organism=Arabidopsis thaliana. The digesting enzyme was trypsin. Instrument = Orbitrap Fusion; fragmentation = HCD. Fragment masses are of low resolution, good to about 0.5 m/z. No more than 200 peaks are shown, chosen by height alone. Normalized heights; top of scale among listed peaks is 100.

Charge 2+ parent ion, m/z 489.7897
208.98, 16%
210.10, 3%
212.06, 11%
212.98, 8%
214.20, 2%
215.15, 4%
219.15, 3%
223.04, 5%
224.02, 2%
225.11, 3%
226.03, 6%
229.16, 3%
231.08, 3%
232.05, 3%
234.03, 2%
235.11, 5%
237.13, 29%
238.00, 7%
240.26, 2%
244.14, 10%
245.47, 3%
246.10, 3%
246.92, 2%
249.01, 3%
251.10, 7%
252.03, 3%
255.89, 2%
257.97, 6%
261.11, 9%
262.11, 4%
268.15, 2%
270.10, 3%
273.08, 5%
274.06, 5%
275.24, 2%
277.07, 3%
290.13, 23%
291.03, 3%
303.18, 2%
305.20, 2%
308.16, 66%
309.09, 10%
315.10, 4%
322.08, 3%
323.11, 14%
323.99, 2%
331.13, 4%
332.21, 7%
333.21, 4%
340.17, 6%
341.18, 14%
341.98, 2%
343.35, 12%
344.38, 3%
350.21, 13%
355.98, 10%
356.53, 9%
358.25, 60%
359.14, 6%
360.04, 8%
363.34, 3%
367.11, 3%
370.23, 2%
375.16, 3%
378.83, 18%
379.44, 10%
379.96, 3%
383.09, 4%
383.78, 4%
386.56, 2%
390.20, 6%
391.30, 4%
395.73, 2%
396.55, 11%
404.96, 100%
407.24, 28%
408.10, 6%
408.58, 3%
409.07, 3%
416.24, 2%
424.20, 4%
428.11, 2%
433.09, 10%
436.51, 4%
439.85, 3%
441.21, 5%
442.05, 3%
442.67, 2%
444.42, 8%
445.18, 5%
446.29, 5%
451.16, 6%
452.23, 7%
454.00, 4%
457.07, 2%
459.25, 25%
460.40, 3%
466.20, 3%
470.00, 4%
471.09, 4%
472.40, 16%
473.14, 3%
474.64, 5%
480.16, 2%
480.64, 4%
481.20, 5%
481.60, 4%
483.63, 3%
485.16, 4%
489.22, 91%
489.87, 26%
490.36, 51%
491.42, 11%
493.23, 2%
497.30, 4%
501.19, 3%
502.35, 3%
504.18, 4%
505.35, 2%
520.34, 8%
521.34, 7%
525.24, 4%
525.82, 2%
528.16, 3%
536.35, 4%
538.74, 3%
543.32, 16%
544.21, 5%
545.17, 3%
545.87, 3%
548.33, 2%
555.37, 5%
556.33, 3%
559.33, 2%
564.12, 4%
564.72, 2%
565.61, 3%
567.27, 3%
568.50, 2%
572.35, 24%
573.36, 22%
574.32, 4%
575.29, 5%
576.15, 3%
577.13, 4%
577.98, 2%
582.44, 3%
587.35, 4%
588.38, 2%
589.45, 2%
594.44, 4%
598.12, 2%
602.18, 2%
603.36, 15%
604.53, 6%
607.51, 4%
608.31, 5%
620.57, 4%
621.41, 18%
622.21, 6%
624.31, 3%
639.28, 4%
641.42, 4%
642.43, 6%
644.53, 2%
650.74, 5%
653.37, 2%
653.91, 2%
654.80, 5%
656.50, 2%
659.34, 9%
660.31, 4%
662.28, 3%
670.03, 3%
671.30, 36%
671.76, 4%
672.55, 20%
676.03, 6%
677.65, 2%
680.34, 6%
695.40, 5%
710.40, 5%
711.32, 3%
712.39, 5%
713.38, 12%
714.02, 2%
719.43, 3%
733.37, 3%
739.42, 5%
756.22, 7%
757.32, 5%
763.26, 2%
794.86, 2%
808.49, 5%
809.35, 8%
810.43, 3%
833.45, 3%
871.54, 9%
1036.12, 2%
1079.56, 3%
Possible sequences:
  GIHVITPNK [0.99]
Mods: none | Molecular formula: C44H75N13O12 | Calculated monoisotopic mass: 977.5658 Da | Matched intensity: 31% | Backbone bonds with an ion: 6 of 8 | Observed mass: 977.565 Da | Stretches of unproven order: G1-I2, N8-K9
Annotated peaks:
y_2-NH3	244.14
y_2	261.11
b_3-H2O	290.13
b_3	308.16
y_3-NH3	341.18
y_3	358.25
y_3 isotope	359.14
y_7++	404.96
b_4	407.24
b_4 isotope	408.10
y_4	459.25
y_4 isotope	460.40
b_5	520.34
y_5	572.35
b_6-H2O	603.36
b_6-H2O isotope	604.53
b_6	621.41
b_6 isotope	622.21
y_6	671.30
y_7	808.49